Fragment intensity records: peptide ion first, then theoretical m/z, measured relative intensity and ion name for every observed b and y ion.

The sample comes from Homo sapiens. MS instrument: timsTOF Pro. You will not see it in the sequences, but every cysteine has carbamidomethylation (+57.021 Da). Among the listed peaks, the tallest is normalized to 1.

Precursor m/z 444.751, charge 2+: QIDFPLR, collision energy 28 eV
288.203 <0.57> <y2+>;
357.177 <0.89> <b3+>;
385.256 <0.90> <y3+>;
532.324 <0.70> <y4+>;
647.351 <1.00> <y5+>;
714.382 <0.47> <b6+>;
760.435 <0.24> <y6+>

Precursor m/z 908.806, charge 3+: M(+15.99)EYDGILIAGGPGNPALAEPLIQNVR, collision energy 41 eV
277.085 <0.45> <b2+>;
388.230 <0.46> <y3+>;
420.259 <0.40> <y7++>;
516.289 <0.32> <y4+>;
555.176 <0.29> <b4+>;
612.197 <0.27> <b5+>;
629.373 <0.25> <y5+>;
660.885 <1.00> <y12++>;
725.281 <0.26> <b6+>;
794.944 <0.34> <y15++>;
823.455 <0.49> <y16++>;
838.365 <0.17> <b7+>;
839.510 <0.54> <y7+>;
851.965 <0.41> <y17++>;
944.026 <0.40> <y19++>;
951.449 <0.14> <b8+>;
968.552 <0.25> <y8+>;
1022.486 <0.33> <b9+>;
1039.589 <0.34> <y9+>;
1136.529 <0.24> <b11+>;
1152.674 <0.37> <y10+>;
1224.666 <0.23> <y24++>;
1290.604 <0.23> <b13+>;
1320.763 <0.31> <y12+>

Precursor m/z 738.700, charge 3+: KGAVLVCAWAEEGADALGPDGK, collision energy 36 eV
416.214 <0.36> <y4+>;
469.313 <1.00> <b5+>;
473.235 <0.49> <y5+>;
528.787 <0.49> <b10++>;
568.382 <0.73> <b6+>;
586.320 <0.60> <y6+>;
657.357 <0.62> <y7+>;
708.326 <0.51> <y14++>;
728.412 <0.25> <b7+>;
772.384 <0.96> <y8+>;
799.449 <0.64> <b8+>;
843.421 <0.13> <y9+>;
900.442 <0.43> <y10+>;
985.529 <0.41> <b9+>;
1029.485 <0.56> <y11+>;
1056.566 <0.34> <b10+>;
1158.527 <0.32> <y12+>;
1185.609 <0.28> <b11+>;
1229.564 <0.32> <y13+>;
1628.774 <0.32> <b16+>

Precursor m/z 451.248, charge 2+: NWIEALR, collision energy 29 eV
301.130 <0.32> <b2+>;
359.240 <0.16> <y3+>;
414.214 <0.28> <b3+>;
488.283 <0.47> <y4+>;
601.367 <1.00> <y5+>;
787.446 <0.54> <y6+>

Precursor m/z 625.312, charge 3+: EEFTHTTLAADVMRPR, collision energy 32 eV
259.092 <0.55> <b2+>;
387.208 <1.00> <y6++>;
458.245 <0.73> <y8++>;
559.313 <0.07> <y4+>;
565.311 <0.53> <y10++>;
615.835 <0.56> <y11++>;
644.267 <0.62> <b5+>;
658.382 <0.34> <y5+>;
684.364 <0.54> <y12++>;
734.888 <0.48> <y13++>;
745.315 <0.39> <b6+>;
773.409 <0.18> <y6+>;
808.422 <0.68> <y14++>;
844.446 <0.85> <y7+>;
850.409 <0.44> <b15++>;
1101.521 <0.54> <b10+>

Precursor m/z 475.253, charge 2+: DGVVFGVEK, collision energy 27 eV
276.155 <0.49> <y2+>;
375.224 <0.92> <y3+>;
432.245 <0.63> <y4+>;
579.314 <1.00> <y5+>;
678.382 <0.93> <y6+>;
777.451 <0.48> <y7+>;
834.472 <0.29> <y8+>

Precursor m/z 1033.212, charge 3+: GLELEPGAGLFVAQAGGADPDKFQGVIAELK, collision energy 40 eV
300.155 <0.63> <b3+>;
413.239 <0.41> <b4+>;
542.282 <1.00> <b5+>;
573.361 <0.52> <y5+>;
767.393 <0.37> <b8+>;
822.933 <0.78> <y16++>;
824.415 <0.35> <b9+>;
937.499 <0.26> <b10+>;
958.000 <0.63> <y19++>;
1004.578 <0.57> <y9+>;
1081.068 <0.48> <y21++>;
1084.567 <0.41> <b11+>;
1132.672 <0.59> <y10+>;
1166.121 <0.73> <y23++>;
1185.092 <0.28> <b24++>;
1278.677 <0.51> <y26++>

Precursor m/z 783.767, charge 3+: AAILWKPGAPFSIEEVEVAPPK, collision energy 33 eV
244.166 <0.81> <y2+>;
341.218 <0.61> <y3+>;
342.216 <0.60> <b6++>;
369.250 <0.75> <b4+>;
412.255 <0.47> <y4+>;
454.771 <0.77> <b9++>;
503.298 <0.44> <b10++>;
511.324 <0.73> <y5+>;
555.329 <0.33> <b5+>;
555.806 <0.60> <y10++>;
640.366 <0.27> <y6+>;
721.382 <0.55> <y13++>;
739.435 <0.70> <y7+>;
805.932 <0.79> <b15++>;
833.938 <0.95> <y16++>;
837.498 <0.68> <b8+>;
855.467 <0.74> <b16++>;
868.477 <0.62> <y8+>;
908.535 <0.55> <b9+>;
919.988 <0.57> <b17++>;
991.025 <1.00> <y18++>;
997.520 <0.54> <y9+>;
1005.041 <0.13> <b19++>;
1047.567 <0.28> <y19++>;
1104.109 <0.44> <y20++>;
1197.636 <0.34> <y11+>;
1239.688 <0.54> <b12+>